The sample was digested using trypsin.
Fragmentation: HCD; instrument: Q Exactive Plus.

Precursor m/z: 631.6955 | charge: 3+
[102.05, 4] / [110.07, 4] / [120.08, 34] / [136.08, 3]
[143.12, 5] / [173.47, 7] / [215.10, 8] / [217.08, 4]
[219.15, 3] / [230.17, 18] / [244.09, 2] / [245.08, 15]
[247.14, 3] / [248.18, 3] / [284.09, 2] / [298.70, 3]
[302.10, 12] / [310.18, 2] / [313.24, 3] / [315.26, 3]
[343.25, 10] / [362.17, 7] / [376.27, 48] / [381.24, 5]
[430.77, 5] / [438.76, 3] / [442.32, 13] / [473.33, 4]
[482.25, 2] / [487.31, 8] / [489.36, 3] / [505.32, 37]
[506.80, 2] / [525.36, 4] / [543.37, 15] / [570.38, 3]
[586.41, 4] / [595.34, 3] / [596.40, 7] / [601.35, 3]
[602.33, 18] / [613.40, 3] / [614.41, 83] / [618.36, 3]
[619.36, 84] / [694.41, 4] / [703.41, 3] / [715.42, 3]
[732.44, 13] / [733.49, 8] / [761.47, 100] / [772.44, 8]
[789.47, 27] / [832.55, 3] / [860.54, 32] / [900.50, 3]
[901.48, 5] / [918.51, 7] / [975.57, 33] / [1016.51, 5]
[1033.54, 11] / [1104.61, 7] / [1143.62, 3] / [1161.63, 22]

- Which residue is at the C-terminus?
  K (lysine).

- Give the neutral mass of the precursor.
  1892.065 Da = 3 × (m/z − 1.00728).

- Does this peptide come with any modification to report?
  Reportable modification: yes; a TMT 6/10/11-plex tag on the N-terminus and a TMT 6/10/11-plex tag on K13.

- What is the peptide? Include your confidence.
  [+229.1629]-IVTAFVDEGLNEK[+229.1629] (prob. 99%)

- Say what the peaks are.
  761.47 b5+ | 619.36 y3+ | 614.41 b4+ | 376.27 y1+ | 505.32 y2+ | 120.08 imm. F | 975.57 b7+ | 860.54 b6+ | 789.47 y5+ | 1161.63 b9+ | 602.33 y3-NH3+ | 230.17 intact tag | 245.08 int(DE) | 543.37 b3+ | 732.44 y4+ | 442.32 b2+ | 302.10 int(DEG) | 1033.54 y7+ | 343.25 b1+ | 487.31 y2-H2O+ | 215.10 int(VD) | 772.44 y5-NH3+ | 1104.61 b8+ | 596.40 b4-H2O+ | 362.17 int(FVD) | 918.51 y6+ | 901.48 y6-NH3+ | 1016.51 y7-NH3+ | 102.05 imm. E | 525.36 b3-H2O+ | 586.41 a4+ | 217.08 int(DE-CO) | 900.50 y6-H2O+ | 715.42 y4-NH3+ | 315.26 a1+ | 1143.62 b9-H2O+ | 601.35 y3-H2O+ | 219.15 int(FV-CO) | 832.55 a6+ | 247.14 int(FV) | 284.09 int(DEG-H2O) | 310.18 y3++ | 244.09 int(NE)